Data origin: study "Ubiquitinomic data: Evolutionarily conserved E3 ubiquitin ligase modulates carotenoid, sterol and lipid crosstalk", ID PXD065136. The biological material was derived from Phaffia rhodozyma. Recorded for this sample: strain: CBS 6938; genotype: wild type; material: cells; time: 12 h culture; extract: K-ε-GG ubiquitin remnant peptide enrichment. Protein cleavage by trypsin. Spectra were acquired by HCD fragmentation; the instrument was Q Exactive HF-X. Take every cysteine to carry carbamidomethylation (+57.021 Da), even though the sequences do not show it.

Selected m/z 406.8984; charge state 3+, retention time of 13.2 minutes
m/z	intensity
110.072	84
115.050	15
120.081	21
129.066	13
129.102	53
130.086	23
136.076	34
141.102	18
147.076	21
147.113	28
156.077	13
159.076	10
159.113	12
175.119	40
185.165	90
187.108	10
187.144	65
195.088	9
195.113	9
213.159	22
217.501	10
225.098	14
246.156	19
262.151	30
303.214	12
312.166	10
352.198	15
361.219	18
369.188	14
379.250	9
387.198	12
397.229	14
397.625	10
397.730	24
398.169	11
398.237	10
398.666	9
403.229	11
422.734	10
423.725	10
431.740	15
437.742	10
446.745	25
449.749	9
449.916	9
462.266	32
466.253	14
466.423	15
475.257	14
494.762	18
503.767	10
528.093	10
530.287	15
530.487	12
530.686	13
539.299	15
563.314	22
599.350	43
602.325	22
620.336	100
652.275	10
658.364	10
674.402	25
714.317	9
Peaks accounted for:
  175.119 y1
  262.151 y2
  361.219 y3
  462.266 y4
  563.314 y5
  620.336 y6
  431.740 y7++
  475.257 y8++
  503.767 y9++
  213.159 b2
  599.350 b5
  602.325 y6-H2O
  422.734 y7-H2O++
  466.253 y8-H2O++
  494.762 y9-H2O++
  185.165 a2
  369.188 int(GSK[+114.0429]-H2O)
  387.198 int(GSK[+114.0429])
Best hit: IVGSK[+114.0429]GTTVSR, 99%
Molecular formula: C50H91N17O18; Calculated mass: 1217.6728 Da; Precursor mass error: +0.5 ppm; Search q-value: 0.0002; Source protein: Vigilin (A0A0F7SKU2); Order taken from the database: I1-V2